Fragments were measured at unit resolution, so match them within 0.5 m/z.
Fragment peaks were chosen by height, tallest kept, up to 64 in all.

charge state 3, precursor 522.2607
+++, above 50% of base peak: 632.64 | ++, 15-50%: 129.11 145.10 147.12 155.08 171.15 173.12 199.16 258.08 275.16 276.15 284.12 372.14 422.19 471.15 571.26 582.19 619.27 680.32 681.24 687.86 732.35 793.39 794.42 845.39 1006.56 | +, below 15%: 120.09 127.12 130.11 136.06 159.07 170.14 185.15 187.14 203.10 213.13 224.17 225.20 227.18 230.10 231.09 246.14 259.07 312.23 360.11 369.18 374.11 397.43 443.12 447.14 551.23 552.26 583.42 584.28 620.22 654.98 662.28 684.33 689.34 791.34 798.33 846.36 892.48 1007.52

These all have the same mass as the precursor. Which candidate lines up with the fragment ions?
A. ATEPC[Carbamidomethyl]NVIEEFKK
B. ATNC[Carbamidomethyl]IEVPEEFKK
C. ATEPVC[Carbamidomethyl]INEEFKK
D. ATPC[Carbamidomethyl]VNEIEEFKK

Result: A, ATEPC[Carbamidomethyl]NVIEEFKK. Ion types: b and y; matched: 14 for A, 9 for B, 11 for C and 9 for D.

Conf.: 99%
Identified fragments: immonium F 120.09 | y1-H2O 129.11 | a2 145.10 | y1 147.12 | b2-H2O 155.08 | b2 173.12 | y2 275.16 | b3-H2O 284.12 | y6++ 397.43 | y3 422.19 | b8++ 443.12 | y4 551.23 | y9++ 584.28 | y10++ 632.64 | y5-H2O 662.28 | y5 680.32 | y5 M+1 681.24 | y6 793.39 | y6 M+1 794.42 | y7 892.48 | y8 1006.56 | y8 M+1 1007.52